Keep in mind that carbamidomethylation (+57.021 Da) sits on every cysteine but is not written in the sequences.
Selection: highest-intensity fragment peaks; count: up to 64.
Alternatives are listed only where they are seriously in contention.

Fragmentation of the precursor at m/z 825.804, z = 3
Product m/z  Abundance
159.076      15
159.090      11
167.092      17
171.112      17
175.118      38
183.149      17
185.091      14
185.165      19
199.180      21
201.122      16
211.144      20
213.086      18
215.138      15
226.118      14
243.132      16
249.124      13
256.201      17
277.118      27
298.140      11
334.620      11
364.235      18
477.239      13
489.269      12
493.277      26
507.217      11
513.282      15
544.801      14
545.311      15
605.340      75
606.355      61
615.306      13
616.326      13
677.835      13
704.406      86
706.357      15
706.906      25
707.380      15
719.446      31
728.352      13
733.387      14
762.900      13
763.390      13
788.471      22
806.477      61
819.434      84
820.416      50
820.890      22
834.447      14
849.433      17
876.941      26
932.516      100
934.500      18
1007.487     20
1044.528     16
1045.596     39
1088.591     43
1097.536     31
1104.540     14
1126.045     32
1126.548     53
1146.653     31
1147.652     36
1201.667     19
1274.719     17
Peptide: IEIHLLSPQGLQTILDVPLYGR (near certain)
Elemental formula: C114H187N29O32
Theoretical neutral mass: 2474.3897 Da
Bond coverage: 14 of 21
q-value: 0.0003
What each peak is: 171.112 [internal GL] | 175.118 [y1] | 183.149 [internal PL-28] | 185.091 [internal SP] | 201.122 [internal LS] | 211.144 [internal PL] | 215.138 [a2] | 226.118 [internal PQ] | 243.132 [b2] | 364.235 [internal IHL] | 493.277 [b4] | 544.801 [b10(2+)] | 605.340 [y5] | 606.355 [b5] | 704.406 [y6] | 706.906 [b13-18(2+)] | 707.380 [b13-17(2+)] | 719.446 [b6] | 788.471 [b7-18] | 806.477 [b7] | 819.434 [y7] | 932.516 [y8] | 1045.596 [y9] | 1088.591 [b10] | 1146.653 [y10] | 1147.652 [y10 M+1] | 1274.719 [y11]

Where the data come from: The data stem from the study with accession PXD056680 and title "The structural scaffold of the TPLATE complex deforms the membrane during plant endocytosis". This one is from Arabidopsis thaliana. Protein cleavage by trypsin.